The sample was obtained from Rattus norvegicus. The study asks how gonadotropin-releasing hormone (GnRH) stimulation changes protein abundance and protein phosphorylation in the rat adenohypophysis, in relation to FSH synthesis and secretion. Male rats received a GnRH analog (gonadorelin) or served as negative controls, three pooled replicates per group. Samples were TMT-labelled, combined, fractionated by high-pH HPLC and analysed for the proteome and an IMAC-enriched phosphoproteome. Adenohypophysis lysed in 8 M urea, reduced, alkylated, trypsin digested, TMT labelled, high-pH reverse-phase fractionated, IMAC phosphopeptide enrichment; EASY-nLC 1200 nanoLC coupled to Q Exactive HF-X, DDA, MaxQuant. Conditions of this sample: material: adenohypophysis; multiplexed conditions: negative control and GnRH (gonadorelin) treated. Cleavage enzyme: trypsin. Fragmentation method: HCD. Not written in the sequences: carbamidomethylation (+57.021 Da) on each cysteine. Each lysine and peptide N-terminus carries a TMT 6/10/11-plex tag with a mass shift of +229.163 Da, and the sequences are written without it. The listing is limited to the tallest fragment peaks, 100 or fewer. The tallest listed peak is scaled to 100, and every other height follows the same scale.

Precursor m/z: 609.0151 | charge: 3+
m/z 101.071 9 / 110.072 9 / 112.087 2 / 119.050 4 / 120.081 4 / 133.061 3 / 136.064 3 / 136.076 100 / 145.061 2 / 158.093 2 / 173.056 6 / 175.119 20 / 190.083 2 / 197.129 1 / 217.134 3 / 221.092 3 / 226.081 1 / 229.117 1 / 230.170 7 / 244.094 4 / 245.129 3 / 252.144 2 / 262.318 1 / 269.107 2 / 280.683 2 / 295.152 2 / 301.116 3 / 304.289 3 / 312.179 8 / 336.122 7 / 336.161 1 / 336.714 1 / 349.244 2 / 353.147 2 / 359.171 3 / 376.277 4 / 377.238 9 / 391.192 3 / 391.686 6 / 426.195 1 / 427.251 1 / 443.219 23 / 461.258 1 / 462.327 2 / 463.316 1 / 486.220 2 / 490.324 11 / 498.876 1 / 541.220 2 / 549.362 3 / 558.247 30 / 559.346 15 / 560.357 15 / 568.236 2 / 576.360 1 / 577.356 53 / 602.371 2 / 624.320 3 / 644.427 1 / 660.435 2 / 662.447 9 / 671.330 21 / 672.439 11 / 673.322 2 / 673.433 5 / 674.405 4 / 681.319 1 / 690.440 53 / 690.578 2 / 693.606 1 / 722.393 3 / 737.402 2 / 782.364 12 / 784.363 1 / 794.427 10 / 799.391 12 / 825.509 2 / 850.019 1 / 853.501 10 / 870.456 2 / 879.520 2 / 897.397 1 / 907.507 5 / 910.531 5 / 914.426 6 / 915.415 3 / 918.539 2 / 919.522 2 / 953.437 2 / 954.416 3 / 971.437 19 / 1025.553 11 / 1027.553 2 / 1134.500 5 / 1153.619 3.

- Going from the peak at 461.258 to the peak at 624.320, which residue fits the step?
  They sit 163.062 apart, and that matches tyrosine (Y) (residue mass 163.063).

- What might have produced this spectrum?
  GSSYLGIPFNPSK (99%)

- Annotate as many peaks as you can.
  120.081: imm F, 136.076: imm Y, 230.170: cleaved tag, 280.683: y_3(2+), 359.171: int. PFN, 376.277: y_1, 461.258: b_3, 463.316: y_2, 560.357: y_3, 624.320: b_4, 674.405: y_4, 737.402: b_5, 794.427: b_6, 879.520: a_7, 907.507: b_7, 918.539: y_6

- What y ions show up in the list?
  y1, y2, y3, y4 and y6.

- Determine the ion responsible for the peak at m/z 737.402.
  m/z 737.402 represents b_5, namely the first 5 residues (GSSYL), charge 1+.

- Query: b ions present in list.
  b3, b4, b5, b6 and b7.

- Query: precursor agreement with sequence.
  Using the theoretical m/z of 609.0135, one obtains an error of +2.6 ppm.